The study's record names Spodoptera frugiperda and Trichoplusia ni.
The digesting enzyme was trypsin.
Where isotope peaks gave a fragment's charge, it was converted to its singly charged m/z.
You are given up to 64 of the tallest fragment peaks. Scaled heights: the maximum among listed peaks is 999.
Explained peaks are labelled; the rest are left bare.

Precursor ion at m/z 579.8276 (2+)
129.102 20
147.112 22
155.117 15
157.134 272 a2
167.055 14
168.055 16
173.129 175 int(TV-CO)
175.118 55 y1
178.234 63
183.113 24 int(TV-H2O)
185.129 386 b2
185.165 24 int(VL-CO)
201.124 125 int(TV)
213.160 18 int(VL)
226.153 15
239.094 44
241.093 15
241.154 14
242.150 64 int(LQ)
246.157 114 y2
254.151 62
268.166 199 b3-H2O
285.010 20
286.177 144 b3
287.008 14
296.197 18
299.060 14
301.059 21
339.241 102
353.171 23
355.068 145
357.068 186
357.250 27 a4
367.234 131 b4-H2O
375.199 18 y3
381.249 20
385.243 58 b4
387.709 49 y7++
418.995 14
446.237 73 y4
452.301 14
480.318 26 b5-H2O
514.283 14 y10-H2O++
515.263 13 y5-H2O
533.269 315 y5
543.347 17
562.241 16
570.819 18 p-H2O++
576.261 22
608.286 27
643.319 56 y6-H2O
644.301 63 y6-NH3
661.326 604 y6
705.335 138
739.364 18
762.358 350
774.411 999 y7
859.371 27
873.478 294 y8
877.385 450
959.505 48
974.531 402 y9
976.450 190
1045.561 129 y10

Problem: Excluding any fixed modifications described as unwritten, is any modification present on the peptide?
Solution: The answer is no.

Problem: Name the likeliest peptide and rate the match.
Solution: LATVLQSAEAR [99%]

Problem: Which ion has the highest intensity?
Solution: Ion: y7. m/z: 774.411. Corresponds to the last 7 residues (LQSAEAR), charge 1+.